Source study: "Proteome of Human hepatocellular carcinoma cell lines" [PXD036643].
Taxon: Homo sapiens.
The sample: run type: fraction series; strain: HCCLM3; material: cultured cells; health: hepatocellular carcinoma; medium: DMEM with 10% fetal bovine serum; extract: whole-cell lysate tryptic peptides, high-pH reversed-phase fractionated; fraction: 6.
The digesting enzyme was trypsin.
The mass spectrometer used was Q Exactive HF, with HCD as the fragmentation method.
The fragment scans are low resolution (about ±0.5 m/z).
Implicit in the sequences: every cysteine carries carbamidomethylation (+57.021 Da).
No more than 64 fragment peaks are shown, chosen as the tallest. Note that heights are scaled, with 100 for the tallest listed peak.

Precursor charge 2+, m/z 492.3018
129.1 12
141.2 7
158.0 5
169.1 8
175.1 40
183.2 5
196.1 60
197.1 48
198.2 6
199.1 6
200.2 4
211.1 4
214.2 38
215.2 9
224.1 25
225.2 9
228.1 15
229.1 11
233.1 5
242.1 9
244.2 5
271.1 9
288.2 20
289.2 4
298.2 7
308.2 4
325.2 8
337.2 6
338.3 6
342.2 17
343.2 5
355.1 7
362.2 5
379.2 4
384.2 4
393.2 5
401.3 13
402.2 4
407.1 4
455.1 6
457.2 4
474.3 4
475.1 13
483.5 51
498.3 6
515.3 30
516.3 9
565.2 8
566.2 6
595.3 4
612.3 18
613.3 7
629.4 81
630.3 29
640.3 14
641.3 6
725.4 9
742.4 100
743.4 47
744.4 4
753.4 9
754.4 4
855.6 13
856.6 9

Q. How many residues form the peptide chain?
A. Number of residues: 8.

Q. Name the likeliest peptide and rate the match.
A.
1. QLLNNILR (prob. 99%)

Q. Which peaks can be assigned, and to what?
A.
- 175.1: y1
- 288.2: y2
- 401.3: y3
- 515.3: y4
- 629.4: y5
- 742.4: y6
- 855.6: y7
- 242.1: b2
- 355.1: b3
- 158.0: y1-NH3
- 271.1: y2-NH3
- 384.2: y3-NH3
- 498.3: y4-NH3
- 612.3: y5-NH3
- 725.4: y6-NH3
- 224.1: b2-H2O
- 337.2: b3-H2O
- 565.2: b5-H2O
- 214.2: a2
- 483.5: precursor-H2O²⁺
- 402.2: y3 iso1
- 516.3: y4 iso1
- 613.3: y5-NH3 iso1
- 630.3: y5 iso1
- 743.4: y6 iso1
- 856.6: y7 iso1

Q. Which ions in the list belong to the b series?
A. b2 and b3.

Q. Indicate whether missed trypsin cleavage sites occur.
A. Missed sites: 0.

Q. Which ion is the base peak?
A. The ion observed at m/z 742.4 is y6. It represents the last 6 residues (LNNILR), charge 1+.